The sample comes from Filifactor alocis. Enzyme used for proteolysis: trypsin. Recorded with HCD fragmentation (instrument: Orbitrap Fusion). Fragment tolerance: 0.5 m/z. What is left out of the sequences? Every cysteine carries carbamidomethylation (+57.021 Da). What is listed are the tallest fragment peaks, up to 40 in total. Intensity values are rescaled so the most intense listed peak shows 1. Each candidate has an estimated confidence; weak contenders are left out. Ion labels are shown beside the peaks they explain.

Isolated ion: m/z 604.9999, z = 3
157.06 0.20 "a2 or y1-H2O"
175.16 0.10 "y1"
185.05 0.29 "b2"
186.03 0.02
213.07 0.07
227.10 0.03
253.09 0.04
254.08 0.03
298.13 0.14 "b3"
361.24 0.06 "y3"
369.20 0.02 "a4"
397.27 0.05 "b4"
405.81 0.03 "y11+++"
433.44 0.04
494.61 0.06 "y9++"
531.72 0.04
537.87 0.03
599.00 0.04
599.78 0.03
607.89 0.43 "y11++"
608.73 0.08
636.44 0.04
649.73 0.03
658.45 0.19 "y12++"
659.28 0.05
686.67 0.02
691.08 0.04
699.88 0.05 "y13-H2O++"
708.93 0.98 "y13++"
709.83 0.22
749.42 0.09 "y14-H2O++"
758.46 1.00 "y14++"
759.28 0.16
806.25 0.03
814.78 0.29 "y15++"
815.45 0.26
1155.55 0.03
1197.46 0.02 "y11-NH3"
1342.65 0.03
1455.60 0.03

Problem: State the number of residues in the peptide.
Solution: Length: 17 residues.

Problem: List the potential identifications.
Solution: ALIVTTPEVSAVRDADR
How sure: very strong

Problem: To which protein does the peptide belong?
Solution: Septum site-determining protein MinD (minD, D6GSJ5), residues 138 to 154.

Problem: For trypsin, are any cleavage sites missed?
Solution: Cleavage was missed after R13, for a total of 1.

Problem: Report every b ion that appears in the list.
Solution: b2, b3 and b4.

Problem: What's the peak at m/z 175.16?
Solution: m/z 175.16 corresponds to y1, i.e. the last residue (R), charge 1+.